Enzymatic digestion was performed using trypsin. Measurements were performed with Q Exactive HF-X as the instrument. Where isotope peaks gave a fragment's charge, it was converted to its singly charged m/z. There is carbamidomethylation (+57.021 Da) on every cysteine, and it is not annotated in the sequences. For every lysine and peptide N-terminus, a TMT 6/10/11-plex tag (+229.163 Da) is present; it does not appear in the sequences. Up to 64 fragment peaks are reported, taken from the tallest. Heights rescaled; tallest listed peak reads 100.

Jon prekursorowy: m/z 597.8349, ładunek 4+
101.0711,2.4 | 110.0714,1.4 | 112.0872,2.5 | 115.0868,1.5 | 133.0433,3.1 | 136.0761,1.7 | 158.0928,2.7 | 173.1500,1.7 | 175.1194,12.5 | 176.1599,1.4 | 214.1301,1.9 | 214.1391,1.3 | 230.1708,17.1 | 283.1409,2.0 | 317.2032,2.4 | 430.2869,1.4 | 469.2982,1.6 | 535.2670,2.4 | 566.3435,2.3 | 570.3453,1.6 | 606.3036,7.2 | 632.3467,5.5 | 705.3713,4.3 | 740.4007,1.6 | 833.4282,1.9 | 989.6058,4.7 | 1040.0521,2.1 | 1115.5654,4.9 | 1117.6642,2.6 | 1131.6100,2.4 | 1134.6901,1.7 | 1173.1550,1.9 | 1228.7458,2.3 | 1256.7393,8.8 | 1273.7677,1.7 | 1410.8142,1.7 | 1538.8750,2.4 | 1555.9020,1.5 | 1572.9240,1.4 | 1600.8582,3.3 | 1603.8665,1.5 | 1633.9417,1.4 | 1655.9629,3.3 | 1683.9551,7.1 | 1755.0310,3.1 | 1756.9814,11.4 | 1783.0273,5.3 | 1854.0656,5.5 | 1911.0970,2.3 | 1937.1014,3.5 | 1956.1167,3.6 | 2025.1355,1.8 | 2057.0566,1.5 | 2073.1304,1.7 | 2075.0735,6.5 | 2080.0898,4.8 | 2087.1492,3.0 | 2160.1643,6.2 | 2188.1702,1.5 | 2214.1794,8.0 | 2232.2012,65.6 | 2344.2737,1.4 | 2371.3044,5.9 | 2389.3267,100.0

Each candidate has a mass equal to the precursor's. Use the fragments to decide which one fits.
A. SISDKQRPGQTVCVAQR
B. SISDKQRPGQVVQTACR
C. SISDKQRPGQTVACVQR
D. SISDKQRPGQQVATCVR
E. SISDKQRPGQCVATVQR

Candidate D, SISDKQRPGQQVATCVR. Series b and y, matched ions: 12 for A, 12 for B, 12 for C, 17 for D and 12 for E.

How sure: 99%
Fragment matches:
101.07 immonium Q
112.09 immonium R-NH3
133.04 immonium C(cam)
158.09 y1-NH3+
175.12 y1+
230.17 tag ion
283.14 internal PGQ
317.20 b1+
430.29 b2+
535.27 y4+
606.30 y5+
632.35 b4+
705.37 y6+
833.43 y7+
989.61 b5+
1115.57 y10+
1117.66 b6+
1256.74 b7-NH3+
1273.77 b7+
1410.81 b9-NH3+
1538.88 b10-NH3+
1555.90 b10+
1655.96 a11+
1683.96 b11+
1755.03 a12+
1756.98 y13+
1783.03 b12+
1854.07 b13+
1937.10 b14-H2O+